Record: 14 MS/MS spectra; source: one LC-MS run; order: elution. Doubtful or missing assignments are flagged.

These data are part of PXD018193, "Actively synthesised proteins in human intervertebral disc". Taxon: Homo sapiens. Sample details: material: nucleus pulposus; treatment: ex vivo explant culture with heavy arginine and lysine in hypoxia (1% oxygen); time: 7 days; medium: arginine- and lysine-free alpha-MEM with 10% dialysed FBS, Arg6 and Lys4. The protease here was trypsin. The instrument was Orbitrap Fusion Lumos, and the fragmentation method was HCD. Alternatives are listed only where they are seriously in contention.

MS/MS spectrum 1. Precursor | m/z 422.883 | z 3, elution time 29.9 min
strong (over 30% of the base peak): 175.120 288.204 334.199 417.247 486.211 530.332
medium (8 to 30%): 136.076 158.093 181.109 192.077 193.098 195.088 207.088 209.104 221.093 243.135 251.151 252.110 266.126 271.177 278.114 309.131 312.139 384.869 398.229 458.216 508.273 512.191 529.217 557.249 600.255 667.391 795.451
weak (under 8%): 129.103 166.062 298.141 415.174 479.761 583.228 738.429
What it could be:
#1 [+43.0058]-AHGYGAHLELR, 90%
Modified residues: carbamylation on the N-terminus
Explained intensity: 83%
From protein: Cartilage intermediate layer protein 2 (CILP2, Q8IUL8)
Annotation:
| m/z | ion |
|---|---|
| 136.076 | Imm-Y |
| 158.093 | y1-NH3 |
| 175.120 | y1 |
| 181.109 | int(AH-CO) |
| 193.098 | int(GY-CO) |
| 195.088 | int(HG) |
| 209.104 | int(AH) |
| 221.093 | int(GY) |
| 243.135 | int(LE) |
| 251.151 | int(HL) |
| 252.110 | b2 |
| 266.126 | int(GAH) |
| 271.177 | y2-NH3 |
| 278.114 | int(GYG) |
| 288.204 | y2 |
| 309.131 | b3 |
| 334.199 | y5 2+ |
| 384.869 | y10 3+ |
| 398.229 | y7 2+ |
| 415.174 | int(HGYG) |
| 417.247 | y3 |
| 479.761 | y8 2+ |
| 508.273 | y9 2+ |
| 529.217 | b5 |
| 530.332 | y4 |
| 600.255 | b6 |
| 667.391 | y5 |
| 738.429 | y6 |
| 795.451 | y7 |

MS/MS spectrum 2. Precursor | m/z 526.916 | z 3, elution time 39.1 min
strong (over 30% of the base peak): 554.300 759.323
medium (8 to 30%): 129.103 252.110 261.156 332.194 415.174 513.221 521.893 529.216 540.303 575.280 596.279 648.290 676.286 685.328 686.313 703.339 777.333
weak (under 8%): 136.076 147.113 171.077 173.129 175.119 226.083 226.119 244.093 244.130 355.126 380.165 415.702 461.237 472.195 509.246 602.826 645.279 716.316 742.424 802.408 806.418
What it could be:
#1 [+43.0058]-AHYGGFTVQNEANK, 85%
Modified residues: carbamylation on the N-terminus
Explained intensity: 56%
From protein: Fibrinogen beta chain (FGB, P02675)
Annotation:
| m/z | ion |
|---|---|
| 129.103 | y1-H2O |
| 136.076 | Imm-Y |
| 147.113 | y1 |
| 226.083 | int(NE-H2O) |
| 244.093 | int(NE) |
| 244.130 | y2-NH3 |
| 252.110 | b2 |
| 261.156 | y2 |
| 332.194 | y3 |
| 380.165 | b7-H2O 2+ |
| 415.174 | b3 |
| 461.237 | y4 |
| 472.195 | b4 |
| 529.216 | b5 |
| 575.280 | y5 |
| 648.290 | a6 |
| 676.286 | b6 |
| 685.328 | y6-H2O |
| 686.313 | y6-NH3 |
| 703.339 | y6 |
| 759.323 | b7-H2O |
| 777.333 | b7 |
| 802.408 | y7 |

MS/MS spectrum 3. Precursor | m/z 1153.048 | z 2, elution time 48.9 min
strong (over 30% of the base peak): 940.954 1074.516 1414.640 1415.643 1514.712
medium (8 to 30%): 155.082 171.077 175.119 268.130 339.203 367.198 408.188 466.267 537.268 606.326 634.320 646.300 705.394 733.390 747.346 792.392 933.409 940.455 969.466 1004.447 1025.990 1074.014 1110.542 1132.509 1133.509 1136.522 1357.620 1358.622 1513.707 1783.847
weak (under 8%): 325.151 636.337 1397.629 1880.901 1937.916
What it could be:
#1 TGPP[+15.9949]GPP[+15.9949]GVVGPQGAAGETGPMGER, 35%
Annotation:
| m/z | ion |
|---|---|
| 175.119 | y1 |
| 268.130 | int(GPP[+15.9949]) |
| 325.151 | int(GPP[+15.9949]G) |
| 367.198 | int(PP[+15.9949]GV) |
| 408.188 | b5-H2O |
| 466.267 | int(PP[+15.9949]GVV) |
| 537.268 | int(P[+15.9949]GPP[+15.9949]GV) |
| 646.300 | y6 |
| 747.346 | y7 |
| 792.392 | b9 |
| 933.409 | y9 |
| 940.455 | y20 2+ |
| 1004.447 | y10 |
| 1074.014 | y23 2+ |
| 1132.509 | y12 |
| 1133.509 | y12 isotope |
| 1357.620 | y14 |
| 1358.622 | y14 isotope |
| 1414.640 | y15 |
| 1415.643 | y15 isotope |
| 1513.707 | y16 |

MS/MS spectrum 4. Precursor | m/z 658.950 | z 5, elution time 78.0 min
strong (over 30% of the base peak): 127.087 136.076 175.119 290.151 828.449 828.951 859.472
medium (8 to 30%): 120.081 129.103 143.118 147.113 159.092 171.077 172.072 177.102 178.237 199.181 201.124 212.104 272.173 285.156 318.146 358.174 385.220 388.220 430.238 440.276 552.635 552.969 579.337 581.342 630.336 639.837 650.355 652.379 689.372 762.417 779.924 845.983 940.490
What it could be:
#1 REVPVASGSGFIVSEDGLIVTN[+0.9840]AHVVTN[+0.9840]KHR, 80%
Annotation:
| m/z | ion |
|---|---|
| 120.081 | Imm-F |
| 175.119 | y1 |
| 385.220 | b3 |
| 440.276 | y3 |
| 581.342 | b5 |
| 639.837 | y11 2+ |
| 650.355 | b13 2+ |
| 652.379 | b6 |
| 689.372 | y12 2+ |
| 940.490 | b10 |

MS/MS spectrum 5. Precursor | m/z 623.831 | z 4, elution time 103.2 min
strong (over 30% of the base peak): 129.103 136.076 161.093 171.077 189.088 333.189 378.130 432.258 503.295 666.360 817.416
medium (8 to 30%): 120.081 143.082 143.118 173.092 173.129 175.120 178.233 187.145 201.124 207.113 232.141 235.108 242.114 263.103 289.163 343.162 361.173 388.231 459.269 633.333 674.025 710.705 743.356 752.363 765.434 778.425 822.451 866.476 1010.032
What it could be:
#1 STATISGLKPGVDYTITVYAVTGR with a sodium ion in place of a proton (+21.982 Da); the site is not settled, 90%
From protein: Fibronectin (FN1, P02751)
Annotation:
| m/z | ion |
|---|---|
| 136.076 | Imm-Y |
| 161.093 | a2 |
| 171.077 | b2-H2O |
| 173.092 | int(TA) |
| 173.129 | int(IS-CO) |
| 175.120 | y1 |
| 189.088 | b2 |
| 201.124 | int(IS) |
| 207.113 | int(YA-CO) |
| 232.141 | y2 |
| 235.108 | int(YA) |
| 242.114 | b3-H2O |
| 333.189 | y3 |
| 343.162 | b4-H2O |
| 361.173 | b4 |
| 432.258 | y4 |
| 503.295 | y5 |
| 666.360 | y6 |
| 765.434 | y7 |
| 817.416 | y15 2+ |
| 866.476 | y8 |
| 1010.032 | y19 2+ |

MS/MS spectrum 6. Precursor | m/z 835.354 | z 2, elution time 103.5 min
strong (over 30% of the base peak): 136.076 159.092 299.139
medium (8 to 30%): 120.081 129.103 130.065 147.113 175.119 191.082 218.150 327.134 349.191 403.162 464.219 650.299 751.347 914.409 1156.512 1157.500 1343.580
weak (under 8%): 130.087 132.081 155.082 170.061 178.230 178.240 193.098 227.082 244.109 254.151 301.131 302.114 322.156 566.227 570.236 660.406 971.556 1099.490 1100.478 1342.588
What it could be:
#1 YYWGGQ[+0.9840]YTWDMAK, 95%
Modified residues: deamidation on Q6
Explained intensity: 79%
From protein: Fibrinogen beta chain (FGB, P02675)
Annotation:
| m/z | ion |
|---|---|
| 129.103 | y1-H2O |
| 130.087 | y1-NH3 |
| 136.076 | Imm-Y |
| 147.113 | y1 |
| 159.092 | Imm-W |
| 218.150 | y2 |
| 244.109 | int(WG) |
| 299.139 | a2 |
| 301.131 | int(WGG) |
| 302.114 | int(WD) |
| 327.134 | b2 |
| 349.191 | y3 |
| 403.162 | int(TWD) |
| 464.219 | y4 |
| 566.227 | int(YTWD) |
| 570.236 | b4 |
| 650.299 | y5 |
| 751.347 | y6 |
| 914.409 | y7 |
| 1100.478 | y9 |
| 1157.500 | y10 |
| 1343.580 | y11 |

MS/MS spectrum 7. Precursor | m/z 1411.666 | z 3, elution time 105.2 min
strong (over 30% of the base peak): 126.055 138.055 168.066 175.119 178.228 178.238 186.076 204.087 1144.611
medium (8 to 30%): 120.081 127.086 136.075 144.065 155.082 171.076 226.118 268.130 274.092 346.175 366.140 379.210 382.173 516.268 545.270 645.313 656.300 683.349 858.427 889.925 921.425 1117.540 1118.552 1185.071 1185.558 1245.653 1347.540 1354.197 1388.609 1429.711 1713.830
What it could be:
#1 TPFVTHPGYDTGN[+0.9840]GIQLPGTSGQQPSVGQQM[+15.9949]IFEEHGFR selected as M+1, 40%
Annotation:
| m/z | ion |
|---|---|
| 120.081 | Imm-F |
| 136.075 | Imm-Y |
| 175.119 | y1 |
| 346.175 | b3 |
| 379.210 | y3 |
| 516.268 | y4 |
| 645.313 | y5 |
| 683.349 | b6 |
| 921.425 | y7 |
| 1117.540 | y9-CH4SO |
| 1118.552 | y9-CH4SO isotope |
| 1388.609 | b13 |
| 1713.830 | y15-CH4SO |

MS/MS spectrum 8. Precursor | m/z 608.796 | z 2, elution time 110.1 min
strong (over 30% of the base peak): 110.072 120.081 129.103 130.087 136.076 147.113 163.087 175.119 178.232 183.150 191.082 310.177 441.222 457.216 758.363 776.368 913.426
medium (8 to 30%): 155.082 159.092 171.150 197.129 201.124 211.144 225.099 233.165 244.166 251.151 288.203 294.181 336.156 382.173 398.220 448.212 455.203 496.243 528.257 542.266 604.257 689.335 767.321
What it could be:
#1 [+43.0058]-FLHSFTMYK, 90%
Modified residues: carbamylation on the N-terminus
Explained intensity: 71%
From protein: Tumor necrosis factor receptor superfamily member 11B (TNFRSF11B, O00300)
Annotation:
| m/z | ion |
|---|---|
| 110.072 | Imm-H |
| 120.081 | Imm-F |
| 129.103 | y1-H2O |
| 130.087 | y1-NH3 |
| 136.076 | Imm-Y |
| 147.113 | y1 |
| 163.087 | a1 |
| 191.082 | b1 |
| 225.099 | int(HS) |
| 251.151 | int(LH) |
| 310.177 | y2 |
| 336.156 | int(SFT) |
| 441.222 | b3 |
| 448.212 | y7-H2O 2+ |
| 457.216 | y7 2+ |
| 528.257 | b4 |
| 542.266 | y4 |
| 689.335 | y5 |
| 758.363 | b6-H2O |
| 776.368 | b6 |
| 913.426 | y7 |

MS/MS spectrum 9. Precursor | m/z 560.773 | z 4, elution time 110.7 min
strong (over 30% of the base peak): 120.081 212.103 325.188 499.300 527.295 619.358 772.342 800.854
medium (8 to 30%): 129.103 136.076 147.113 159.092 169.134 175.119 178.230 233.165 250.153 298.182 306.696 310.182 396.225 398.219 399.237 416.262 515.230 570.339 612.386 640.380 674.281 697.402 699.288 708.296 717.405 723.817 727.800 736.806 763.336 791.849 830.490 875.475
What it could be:
#1 LREQLGPVTQEFWDNLEK and a calcium ion in place of two protons (+37.947 Da), position not fixed by the fragments, 40%
Annotation:
| m/z | ion |
|---|---|
| 120.081 | Imm-F |
| 129.103 | y1-H2O |
| 147.113 | y1 |
| 159.092 | Imm-W |
| 396.225 | int(QLGP) |
| 399.237 | b3 |
| 499.300 | a4 |
| 527.295 | b4 |
| 612.386 | a5 |
| 640.380 | b5 |
| 674.281 | y10 2+ |
| 697.402 | b6 |
| 723.817 | y11 2+ |
| 763.336 | y12-H2O 2+ |
| 772.342 | y12 2+ |
| 791.849 | y13-H2O 2+ |
| 800.854 | y13 2+ |

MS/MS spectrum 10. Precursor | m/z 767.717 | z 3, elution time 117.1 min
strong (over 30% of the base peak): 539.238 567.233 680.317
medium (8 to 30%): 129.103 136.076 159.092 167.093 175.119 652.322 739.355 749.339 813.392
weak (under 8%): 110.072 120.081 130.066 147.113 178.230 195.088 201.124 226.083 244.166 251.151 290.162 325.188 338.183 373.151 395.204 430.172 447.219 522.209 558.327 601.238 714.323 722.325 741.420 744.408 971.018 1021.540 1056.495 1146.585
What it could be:
#1 [+43.0058]-EGAHYLVWGVSSDLWGEKPK, 60%
Annotation:
| m/z | ion |
|---|---|
| 110.072 | Imm-H |
| 129.103 | y1-H2O |
| 136.076 | Imm-Y |
| 147.113 | y1 |
| 159.092 | Imm-W |
| 244.166 | y2 |
| 558.327 | y5 |
| 601.238 | b5 |
| 714.323 | b6 |
| 744.408 | y6 |
| 813.392 | b7 |
| 1056.495 | b9 |
| 1146.585 | y10 |

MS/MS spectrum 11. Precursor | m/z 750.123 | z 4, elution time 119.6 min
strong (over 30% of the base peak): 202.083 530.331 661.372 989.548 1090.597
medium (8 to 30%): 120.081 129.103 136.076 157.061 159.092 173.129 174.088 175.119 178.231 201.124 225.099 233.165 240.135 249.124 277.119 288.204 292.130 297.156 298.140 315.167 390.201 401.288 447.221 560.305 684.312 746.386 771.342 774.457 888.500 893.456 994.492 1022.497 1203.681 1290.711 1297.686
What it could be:
#1 NSLFEYQKN[+0.9840]N[+0.9840]KDSHSLTTNIMEILR, 85%
Modified residues: deamidation on N9 and deamidation on N10
Explained intensity: 73%
From protein: Fibrinogen alpha chain (FGA, P02671)
Annotation:
| m/z | ion |
|---|---|
| 120.081 | Imm-F |
| 136.076 | Imm-Y |
| 173.129 | int(SL-CO) |
| 174.088 | a2 |
| 175.119 | y1 |
| 201.124 | int(SL) |
| 202.083 | b2 |
| 225.099 | int(SH) |
| 249.124 | int(FE-CO) |
| 277.119 | int(FE) |
| 288.204 | y2 |
| 292.130 | int(YQ) |
| 297.156 | b3-H2O |
| 298.140 | b3-NH3 |
| 315.167 | b3 |
| 390.201 | int(LFE) |
| 401.288 | y3 |
| 530.331 | y4 |
| 661.372 | y5 |
| 774.457 | y6 |
| 888.500 | y7 |
| 989.548 | y8 |
| 994.492 | y17 2+ |
| 1090.597 | y9 |
| 1203.681 | y10 |
| 1290.711 | y11 |

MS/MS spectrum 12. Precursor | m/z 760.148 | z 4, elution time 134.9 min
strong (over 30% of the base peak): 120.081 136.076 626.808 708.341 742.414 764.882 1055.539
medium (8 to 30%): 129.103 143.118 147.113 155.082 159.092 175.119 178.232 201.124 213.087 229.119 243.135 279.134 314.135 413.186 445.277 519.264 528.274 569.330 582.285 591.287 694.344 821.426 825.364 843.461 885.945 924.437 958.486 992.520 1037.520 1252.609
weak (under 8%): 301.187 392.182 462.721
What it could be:
#1 H[+57.0215]RDFPDVISGAYIIEVIPDTPAEAGGLK, 40%
#2 [+57.0215]-HRDFPDVISGAYIIEVIPDTPAEAGGLK, 10%
#3 HRD[+57.0215]FPDVISGAYIIEVIPDTPAEAGGLK, 5%
#4 HRDFPD[+57.0215]VISGAYIIEVIPDTPAEAGGLK, 5%
The peaks do not settle the modification site.
Annotation, assuming the first:
| m/z | ion |
|---|---|
| 120.081 | Imm-F |
| 129.103 | y1-H2O |
| 136.076 | Imm-Y |
| 147.113 | y1 |
| 201.124 | int(IS) |
| 213.087 | int(PD) |
| 229.119 | int(EV) |
| 243.135 | int(IE) |
| 314.135 | int(PDT) |
| 413.186 | b6 2+ |
| 445.277 | y5 |
| 462.721 | b7 2+ |
| 519.264 | b8 2+ |
| 528.274 | y11 2+ |
| 582.285 | b10-H2O 2+ |
| 591.287 | b10 2+ |
| 626.808 | b11 2+ |
| 708.341 | b12 2+ |
| 742.414 | y8 |
| 764.882 | b13 2+ |
| 821.426 | b14 2+ |
| 825.364 | b6 |
| 843.461 | y9 |
| 885.945 | b15 2+ |
| 924.437 | b7 |
| 958.486 | y10 |
| 992.520 | y20-NH3 2+ |
| 1037.520 | b8 |
| 1055.539 | y11 |
| 1252.609 | b11 |

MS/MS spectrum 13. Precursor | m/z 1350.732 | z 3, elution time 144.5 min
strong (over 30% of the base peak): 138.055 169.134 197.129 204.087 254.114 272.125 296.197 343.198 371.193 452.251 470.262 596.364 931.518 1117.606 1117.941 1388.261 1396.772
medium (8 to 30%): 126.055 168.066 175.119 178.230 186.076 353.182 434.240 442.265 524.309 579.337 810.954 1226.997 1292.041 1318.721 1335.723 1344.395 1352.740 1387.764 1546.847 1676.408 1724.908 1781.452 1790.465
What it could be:
#1 SSPVVIDASTAIDAPSNLRFLATTPNSLLVSWQPPRAR selected as M+2, 60%
Annotation:
| m/z | ion |
|---|---|
| 169.134 | int(PV-CO) |
| 175.119 | y1 |
| 197.129 | int(PV) |
| 254.114 | b3-H2O |
| 272.125 | b3 |
| 296.197 | int(PVV) |
| 343.198 | a4 |
| 353.182 | b4-H2O |
| 371.193 | b4 |
| 442.265 | a5 |
| 452.251 | b5-H2O |
| 470.262 | b5 |
| 524.309 | int(PVVID) |
| 579.337 | y5-NH3 |
| 596.364 | y5 |
| 810.954 | y14 2+ |
| 1292.041 | y36 3+ |
| 1344.395 | precursor-NH3 3+ |
| 1352.740 | y24-NH3 2+ |
| 1387.764 | y25-H2O 2+ |
| 1388.261 | y25-NH3 2+ |
| 1396.772 | y25 2+ |
| 1724.908 | y32-NH3 2+ |
| 1781.452 | y33-NH3 2+ |

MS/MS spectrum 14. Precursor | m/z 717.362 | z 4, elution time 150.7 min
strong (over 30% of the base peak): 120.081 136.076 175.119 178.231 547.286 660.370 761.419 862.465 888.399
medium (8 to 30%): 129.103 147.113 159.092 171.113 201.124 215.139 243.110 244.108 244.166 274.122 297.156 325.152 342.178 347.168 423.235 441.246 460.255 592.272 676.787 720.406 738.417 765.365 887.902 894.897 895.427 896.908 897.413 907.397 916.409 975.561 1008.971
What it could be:
#1 QNVVPTVLALGSDVDMDVLTTLSLGDR with a calcium ion in place of two protons (+37.947 Da) (unlocalised), 90%
From protein: Collagen alpha-2(VI) chain (COL6A2, P12110)
Annotation:
| m/z | ion |
|---|---|
| 171.113 | int(LG) |
| 175.119 | y1 |
| 201.124 | int(TV) |
| 215.139 | int(LT) |
| 243.110 | b2 |
| 325.152 | b3-NH3 |
| 342.178 | b3 |
| 347.168 | y3 |
| 423.235 | b4-H2O |
| 441.246 | b4 |
| 460.255 | y4 |
| 547.286 | y5 |
| 660.370 | y6 |
| 720.406 | b7-H2O |
| 738.417 | b7 |
| 761.419 | y7 |
| 862.465 | y8 |
| 887.902 | y16 2+ |
| 907.397 | y17-H2O 2+ |
| 916.409 | y17 2+ |